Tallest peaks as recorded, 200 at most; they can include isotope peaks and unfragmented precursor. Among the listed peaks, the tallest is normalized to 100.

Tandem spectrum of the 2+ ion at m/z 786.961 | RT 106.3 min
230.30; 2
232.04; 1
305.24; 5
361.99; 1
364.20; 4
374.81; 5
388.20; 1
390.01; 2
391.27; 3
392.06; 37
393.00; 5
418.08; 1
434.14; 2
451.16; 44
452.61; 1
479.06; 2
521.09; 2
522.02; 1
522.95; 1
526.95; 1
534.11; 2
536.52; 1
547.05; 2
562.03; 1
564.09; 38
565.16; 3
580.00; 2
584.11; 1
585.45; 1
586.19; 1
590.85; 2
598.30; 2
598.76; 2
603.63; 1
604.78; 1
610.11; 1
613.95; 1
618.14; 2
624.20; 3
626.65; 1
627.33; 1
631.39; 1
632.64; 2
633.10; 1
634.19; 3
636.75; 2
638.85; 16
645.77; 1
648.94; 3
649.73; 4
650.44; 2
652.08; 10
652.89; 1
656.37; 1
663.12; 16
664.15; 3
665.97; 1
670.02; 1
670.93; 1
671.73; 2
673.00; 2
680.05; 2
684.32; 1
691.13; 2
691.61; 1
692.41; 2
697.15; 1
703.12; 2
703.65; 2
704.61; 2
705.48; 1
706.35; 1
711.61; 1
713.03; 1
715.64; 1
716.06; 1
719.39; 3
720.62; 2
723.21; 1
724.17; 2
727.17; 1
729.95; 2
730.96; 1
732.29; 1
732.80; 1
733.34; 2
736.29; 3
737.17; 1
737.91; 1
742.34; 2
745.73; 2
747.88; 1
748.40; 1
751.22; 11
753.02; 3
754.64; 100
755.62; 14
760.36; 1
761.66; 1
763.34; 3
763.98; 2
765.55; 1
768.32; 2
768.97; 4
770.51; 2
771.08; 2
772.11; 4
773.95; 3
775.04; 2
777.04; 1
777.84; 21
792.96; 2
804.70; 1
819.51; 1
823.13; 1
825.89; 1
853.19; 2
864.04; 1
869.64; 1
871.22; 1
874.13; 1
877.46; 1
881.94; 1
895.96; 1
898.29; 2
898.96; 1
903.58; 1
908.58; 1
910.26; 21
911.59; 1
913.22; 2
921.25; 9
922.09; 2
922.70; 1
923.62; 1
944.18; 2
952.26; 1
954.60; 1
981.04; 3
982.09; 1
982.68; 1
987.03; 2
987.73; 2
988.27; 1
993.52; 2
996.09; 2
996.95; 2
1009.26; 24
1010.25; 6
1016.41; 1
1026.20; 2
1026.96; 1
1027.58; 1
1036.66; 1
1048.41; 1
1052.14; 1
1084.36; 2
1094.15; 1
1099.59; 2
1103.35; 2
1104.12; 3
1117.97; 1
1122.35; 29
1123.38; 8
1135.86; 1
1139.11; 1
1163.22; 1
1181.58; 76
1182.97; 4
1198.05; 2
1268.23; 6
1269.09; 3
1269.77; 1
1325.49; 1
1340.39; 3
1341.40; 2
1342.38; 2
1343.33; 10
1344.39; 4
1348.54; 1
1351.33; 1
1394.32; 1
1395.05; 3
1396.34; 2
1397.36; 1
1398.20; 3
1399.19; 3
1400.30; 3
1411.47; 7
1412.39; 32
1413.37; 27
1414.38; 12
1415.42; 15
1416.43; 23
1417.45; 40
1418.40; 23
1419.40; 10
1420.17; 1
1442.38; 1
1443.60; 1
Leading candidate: (+304.21)-SPYEEVLK(+304.21), 90%
Molecular formula: C60[13C]14H119N11[15N]4O21
Theoretical neutral mass: 1571.9056 Da
Matched intensity: 36%
Bonds covered: 6 of 7
Stretches of unproven order: none
Peak assignments:
451.16,y1 +K(+304.21)
564.09,y2 +L
663.12,y3 +V
921.25,y5 +EE
1084.36,y6 +Y
1181.58,y7 +P
392.06,b1 +(+304.21)-S
652.08,b3 +PY
910.26,b5 +EE
1009.26,b6 +V
1122.35,b7 +L
634.19,b3-H2O
624.20,a3
777.84,parent-H2O++
393.00,b1 13C
565.16,y2 13C
652.89,b3 13C
664.15,y3 13C
922.09,y5 13C
1010.25,b6 13C
1123.38,b7 13C

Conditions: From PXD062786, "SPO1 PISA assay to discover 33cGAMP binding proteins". This sample is of Bacillus phage SPO1 origin. Infected lysate plus ligand (200 µM) heated 48–58 °C; soluble fraction reduced, alkylated, precipitated, trypsin/LysC digested, TMTpro 16-plex labelled, pooled, high-pH fractionated (6); Orbitrap Eclipse with FAIMS, 180-min nanoLC, SPS-MS3 quantification. Conditions of this sample: material: phage-infected cell lysate; extract: soluble protein after heat treatment (PISA); multiplexed conditions: buffer control, 3′3′-cGAMP 200 µM, 3′3′-cGG 200 µM; heat gradient 48–58 °C. Proteins were digested with trypsin. The fragmentation method was CID, and the measurements were made on Orbitrap Eclipse. Fragment m/z values are accurate only to about 0.5.